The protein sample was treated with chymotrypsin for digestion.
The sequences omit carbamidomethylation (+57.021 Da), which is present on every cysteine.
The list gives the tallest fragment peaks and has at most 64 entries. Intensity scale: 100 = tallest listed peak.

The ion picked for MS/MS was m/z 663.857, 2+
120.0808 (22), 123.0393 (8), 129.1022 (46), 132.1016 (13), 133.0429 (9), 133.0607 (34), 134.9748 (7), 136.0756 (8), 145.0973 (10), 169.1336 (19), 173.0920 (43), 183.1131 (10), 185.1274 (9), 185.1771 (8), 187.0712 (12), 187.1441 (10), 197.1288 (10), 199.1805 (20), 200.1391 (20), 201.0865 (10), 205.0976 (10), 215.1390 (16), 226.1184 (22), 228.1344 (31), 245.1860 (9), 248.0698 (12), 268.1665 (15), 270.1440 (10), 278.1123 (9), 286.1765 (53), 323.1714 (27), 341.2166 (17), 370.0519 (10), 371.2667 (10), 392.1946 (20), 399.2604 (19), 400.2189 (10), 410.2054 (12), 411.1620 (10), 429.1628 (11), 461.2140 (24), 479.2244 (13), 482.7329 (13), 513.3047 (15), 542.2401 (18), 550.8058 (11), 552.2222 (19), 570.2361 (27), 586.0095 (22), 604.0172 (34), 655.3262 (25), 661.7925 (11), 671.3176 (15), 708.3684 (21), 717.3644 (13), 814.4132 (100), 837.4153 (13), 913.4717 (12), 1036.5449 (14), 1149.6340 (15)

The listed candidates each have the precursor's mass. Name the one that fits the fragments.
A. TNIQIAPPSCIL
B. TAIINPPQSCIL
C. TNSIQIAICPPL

Best fit: B
Matching b and y ions: 2 for A, 8 for B and 1 for C.

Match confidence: very strong, 99%
Peak identities: 132.1016 -> y1, 245.1860 -> y2, 717.3644 -> y6, 814.4132 -> y7, 173.0920 -> b2, 286.1765 -> b3, 399.2604 -> b4, 513.3047 -> b5, 268.1665 -> b3-H2O, 145.0973 -> a2, 371.2667 -> a4, 323.1714 -> int(PPQ), 341.2166 -> int(IIN), 410.2054 -> int(PPQS), 570.2361 -> int(PPQSC), 133.0429 -> C(cam) immonium